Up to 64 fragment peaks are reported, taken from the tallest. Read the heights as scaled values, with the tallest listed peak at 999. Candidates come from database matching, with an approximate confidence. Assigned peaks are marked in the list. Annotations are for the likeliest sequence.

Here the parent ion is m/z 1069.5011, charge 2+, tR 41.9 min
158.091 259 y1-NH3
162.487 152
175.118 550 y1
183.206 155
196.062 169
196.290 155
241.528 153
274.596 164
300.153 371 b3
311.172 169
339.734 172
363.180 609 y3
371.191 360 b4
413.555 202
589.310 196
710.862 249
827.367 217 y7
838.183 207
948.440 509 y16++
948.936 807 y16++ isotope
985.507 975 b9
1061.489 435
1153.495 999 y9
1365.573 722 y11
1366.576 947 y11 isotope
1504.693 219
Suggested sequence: IEGAVFRPDYYSFTEGMR (90%)
Mods: none; Calculated monoisotopic mass: 2136.9939 Da; Bond coverage: 8 of 17; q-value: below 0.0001; From protein: Polysaccharide export protein (Fjoh_0353, A5FN31); Residues: 405-422; Taxon: Flavobacterium johnsoniae; Neutral mass: 2136.988 Da; Order not fixed by the main ion series: I1-E2, V5-R7, P8-D9, S12-E15, G16-M17

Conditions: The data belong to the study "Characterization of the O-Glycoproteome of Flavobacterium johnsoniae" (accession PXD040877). The origin of the sample is Flavobacterium johnsoniae UW101. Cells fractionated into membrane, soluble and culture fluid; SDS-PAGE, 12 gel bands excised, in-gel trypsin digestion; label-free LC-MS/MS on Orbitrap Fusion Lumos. Recorded for this sample: strain: UW101; extract: SDS-PAGE gel bands, trypsin digest. Proteins were cut into peptides with trypsin. Source instrument: Orbitrap Fusion Lumos.